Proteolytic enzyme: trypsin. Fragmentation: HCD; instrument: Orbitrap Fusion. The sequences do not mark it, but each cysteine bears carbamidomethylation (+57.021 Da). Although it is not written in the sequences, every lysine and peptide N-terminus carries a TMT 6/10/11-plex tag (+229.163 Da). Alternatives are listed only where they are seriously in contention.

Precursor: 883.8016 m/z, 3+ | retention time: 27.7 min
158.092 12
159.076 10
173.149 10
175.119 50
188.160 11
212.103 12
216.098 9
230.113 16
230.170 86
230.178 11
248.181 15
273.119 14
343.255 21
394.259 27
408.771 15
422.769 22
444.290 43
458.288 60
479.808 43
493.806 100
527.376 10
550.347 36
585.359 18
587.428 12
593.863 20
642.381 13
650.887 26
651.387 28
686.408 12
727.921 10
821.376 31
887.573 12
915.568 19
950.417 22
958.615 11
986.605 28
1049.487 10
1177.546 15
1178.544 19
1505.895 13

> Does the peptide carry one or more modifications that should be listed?
Modifications to report: none.

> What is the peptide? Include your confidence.
#1 KAEGAALSNATGAVESTSQAGDR | 99%

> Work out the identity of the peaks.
{"158.092": "y1-NH3", "159.076": "internal-TG", "175.119": "y1", "212.103": "internal-ATG-H2O", "216.098": "internal-SQ", "230.113": "internal-ATG", "230.170": "intact tag", "273.119": "y2-NH3", "394.259": "b3++", "422.769": "b4++", "458.288": "b5++", "493.806": "b6++", "550.347": "b7++", "587.428": "b1", "593.863": "b8++", "650.887": "b9++", "651.387": "b9++ 13C", "686.408": "b10++", "727.921": "b11-H2O++", "821.376": "y8", "887.573": "a5", "915.568": "b5", "950.417": "y9", "958.615": "a6", "986.605": "b6", "1049.487": "y10", "1177.546": "y12", "1178.544": "y12 13C"}